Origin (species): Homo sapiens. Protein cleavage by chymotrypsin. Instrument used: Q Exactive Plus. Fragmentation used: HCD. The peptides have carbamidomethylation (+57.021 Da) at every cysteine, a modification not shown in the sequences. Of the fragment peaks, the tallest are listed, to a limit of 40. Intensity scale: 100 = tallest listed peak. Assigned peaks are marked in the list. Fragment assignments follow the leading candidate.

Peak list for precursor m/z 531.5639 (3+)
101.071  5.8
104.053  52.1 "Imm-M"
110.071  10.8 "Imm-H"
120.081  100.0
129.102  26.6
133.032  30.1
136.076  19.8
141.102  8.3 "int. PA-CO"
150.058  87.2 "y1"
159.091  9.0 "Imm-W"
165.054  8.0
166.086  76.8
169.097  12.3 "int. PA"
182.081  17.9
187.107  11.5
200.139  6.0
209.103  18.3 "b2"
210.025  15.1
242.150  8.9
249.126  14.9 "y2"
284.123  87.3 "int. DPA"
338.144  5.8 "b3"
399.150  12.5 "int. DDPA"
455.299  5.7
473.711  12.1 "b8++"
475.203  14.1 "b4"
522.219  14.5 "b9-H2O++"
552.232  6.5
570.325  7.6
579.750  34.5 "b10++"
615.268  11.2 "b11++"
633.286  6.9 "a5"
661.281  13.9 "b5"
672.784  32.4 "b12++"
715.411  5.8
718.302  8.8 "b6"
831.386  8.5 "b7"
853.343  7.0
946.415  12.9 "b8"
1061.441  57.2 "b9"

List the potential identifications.
  AHEHWGLDDPADVM (secure)

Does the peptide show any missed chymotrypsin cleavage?
2: after W5 and L7.